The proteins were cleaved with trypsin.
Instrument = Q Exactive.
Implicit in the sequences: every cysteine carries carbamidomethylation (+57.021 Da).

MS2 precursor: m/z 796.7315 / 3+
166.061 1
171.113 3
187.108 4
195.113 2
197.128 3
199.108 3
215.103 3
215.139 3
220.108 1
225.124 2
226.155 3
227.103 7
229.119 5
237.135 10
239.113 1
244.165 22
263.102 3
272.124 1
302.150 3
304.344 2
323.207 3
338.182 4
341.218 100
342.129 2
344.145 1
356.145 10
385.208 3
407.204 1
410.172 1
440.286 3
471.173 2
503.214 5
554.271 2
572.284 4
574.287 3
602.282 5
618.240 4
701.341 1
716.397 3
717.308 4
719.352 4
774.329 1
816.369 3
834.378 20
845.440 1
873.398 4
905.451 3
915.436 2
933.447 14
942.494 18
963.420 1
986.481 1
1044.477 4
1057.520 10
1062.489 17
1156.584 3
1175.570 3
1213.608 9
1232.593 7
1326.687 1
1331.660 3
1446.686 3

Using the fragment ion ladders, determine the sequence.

Taking the precursor at m/z 796.7315 with its charge of 3+, we get a neutral mass of 2387.173 Da.

y series (read from the C-terminus; start 19.018, water plus a proton):
y2 244.165: +225.147 = a mass that would fit K + P
y3 341.218: +97.053 = P
y4 440.286: +99.068 = V
y6 716.397: +276.111 = a mass that would fit E + F
y7 845.440: +129.043 = E
y8 942.494: +97.054 = P
y9 1057.520: +115.026 = D
y10 1156.584: +99.064 = V
y11 1213.608: +57.024 = G
y12 1326.687: +113.079 = L/I
From the final y ion to the whole peptide (MH+): 1061.49 = a gap that this step does not resolve

Here is the b series, read from the N-terminus and starting from a proton (1.007):
b2 237.135: +236.128 = a mass that would fit H + V
b3 338.182: +101.047 = T
b5 572.284: +234.102 = a mass that would fit A + Y, or F + S, or H + P
b6 719.352: +147.068 = F
b7 834.378: +115.026 = D
b8 933.447: +99.069 = V
b9 1062.489: +129.042 = E
b10 1175.570: +113.081 = L/I
b11 1232.593: +57.023 = G
b12 1331.660: +99.067 = V
b13 1446.686: +115.026 = D

These singly charged ions give only part of the sequence: <236.128>T<234.102>FDVELGVDPE<276.111>VP<225.147>. L = Leu or Ile.

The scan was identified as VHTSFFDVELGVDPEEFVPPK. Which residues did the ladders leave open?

The gap of 236.128 is VH, calculated 236.127.
The gap of 234.102 is SF, calculated 234.100.
The gap of 276.111 is EF, calculated 276.111.
The gap of 225.147 is PK, calculated 225.148.
The peptide's calculated mass is 2387.169 Da.

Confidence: very strong, 99%
Annotated peaks:
| m/z | ion |
|---|---|
| 244.165 | y2 |
| 341.218 | y3 |
| 171.113 | y3 2+ |
| 440.286 | y4 |
| 716.397 | y6 |
| 845.440 | y7 |
| 942.494 | y8 |
| 1057.520 | y9 |
| 1156.584 | y10 |
| 1213.608 | y11 |
| 1326.687 | y12 |
| 237.135 | b2 |
| 338.182 | b3 |
| 572.284 | b5 |
| 719.352 | b6 |
| 834.378 | b7 |
| 933.447 | b8 |
| 1062.489 | b9 |
| 1175.570 | b10 |
| 1232.593 | b11 |
| 1331.660 | b12 |
| 1446.686 | b13 |
| 226.155 | y2-H2O |
| 323.207 | y3-H2O |
| 407.204 | b4-H2O |
| 554.271 | b5-H2O |
| 701.341 | b6-H2O |
| 816.369 | b7-H2O |
| 915.436 | b8-H2O |
| 1044.477 | b9-H2O |
| 905.451 | a8 |
| 187.108 | int(DV-CO) |
| 195.113 | int(PP) |
| 197.128 | int(VP) |
| 199.108 | int(PE-CO) |
| 215.103 | int(DV) |
| 227.103 | int(PE) |
| 229.119 | int(VE) |
| 239.113 | int(HT) |
| 263.102 | int(FD) |
| 272.124 | int(GVD) |
| 342.129 | int(DPE) |
| 344.145 | int(DVE) |
| 356.145 | int(PEE) |
| 385.208 | int(LGVD) |
| 410.172 | int(FFD) |
| 471.173 | int(DPEE) |
| 503.214 | int(PEEF) |
| 602.282 | int(PEEFV) |